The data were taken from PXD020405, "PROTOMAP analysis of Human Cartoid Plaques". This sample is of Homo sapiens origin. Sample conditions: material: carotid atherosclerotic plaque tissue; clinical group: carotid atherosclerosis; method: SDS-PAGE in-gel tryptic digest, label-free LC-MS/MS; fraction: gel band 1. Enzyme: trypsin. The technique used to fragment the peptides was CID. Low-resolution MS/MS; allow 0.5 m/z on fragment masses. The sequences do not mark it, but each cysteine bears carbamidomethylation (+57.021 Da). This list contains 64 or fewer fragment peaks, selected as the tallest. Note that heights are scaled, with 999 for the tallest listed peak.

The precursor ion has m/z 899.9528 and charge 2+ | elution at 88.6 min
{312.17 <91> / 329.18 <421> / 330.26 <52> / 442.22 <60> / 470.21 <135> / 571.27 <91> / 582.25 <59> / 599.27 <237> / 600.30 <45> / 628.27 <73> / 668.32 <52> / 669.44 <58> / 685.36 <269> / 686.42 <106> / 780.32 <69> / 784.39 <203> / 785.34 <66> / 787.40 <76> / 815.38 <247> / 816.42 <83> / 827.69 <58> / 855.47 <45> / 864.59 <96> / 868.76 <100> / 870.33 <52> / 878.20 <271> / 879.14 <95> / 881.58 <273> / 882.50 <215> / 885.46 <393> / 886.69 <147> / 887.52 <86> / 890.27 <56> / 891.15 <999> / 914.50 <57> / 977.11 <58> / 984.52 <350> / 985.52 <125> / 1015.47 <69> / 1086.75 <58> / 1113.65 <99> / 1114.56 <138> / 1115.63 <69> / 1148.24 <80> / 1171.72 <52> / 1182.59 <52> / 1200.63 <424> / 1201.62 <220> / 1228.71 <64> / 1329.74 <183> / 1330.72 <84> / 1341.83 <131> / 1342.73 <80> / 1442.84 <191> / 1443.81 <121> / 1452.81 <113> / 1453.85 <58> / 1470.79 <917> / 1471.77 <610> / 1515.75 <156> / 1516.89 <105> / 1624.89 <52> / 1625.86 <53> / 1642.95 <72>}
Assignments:
* 329.18 = y3 +PGR
* 571.27 = y5 +LE
* 628.27 = y6 +G
* 685.36 = y7 +G
* 784.39 = y8 +V
* 885.46 = y9 +T
* 984.52 = y10 +V
* 1113.65 = y11 +E
* 1200.63 = y12 +S
* 1329.74 = y13 +E
* 1515.75 = y15 +GE
* 470.21 = b4
* 599.27 = b5 +E
* 815.38 = b7 +SE
* 914.50 = b8 +V
* 1015.47 = b9 +T
* 1114.56 = b10 +V
* 1171.72 = b11 +G
* 1228.71 = b12 +G
* 1470.79 = b14 +LE
* 1624.89 = b16 +PG
* 312.17 = y3-NH3
* 1182.59 = y12-H2O
* 582.25 = b5-NH3
* 1452.81 = b14-H2O
* 442.22 = a4
* 787.40 = a7
* 891.15 = prec-H2O++
* 600.30 = b5 iso1
* 785.34 = y8 iso1
* 816.42 = b7 iso1
* 985.52 = y10 iso1
* 1115.63 = b10 iso1
* 1201.62 = y12 iso1
* 1330.72 = y13 iso1
* 1453.85 = b14-H2O iso1
* 1471.77 = b14 iso1
* 1516.89 = y15 iso1
* 1625.86 = b16 iso1
ID: [Formyl]-VRGEESEVTVGGLEPGR, 0.90
PTMs: formylation on the N-terminus; Calculated monoisotopic mass: 1797.8857 Da; Precursor error: +3.0 ppm; Matched intensity: 74%; Backbone bonds with an ion: 12 of 16; Species: Homo sapiens; Precursor neutral mass: 1797.891 Da; Residues whose order the peaks leave open: V1-R2, G3-E4, L13-E14, P15-G16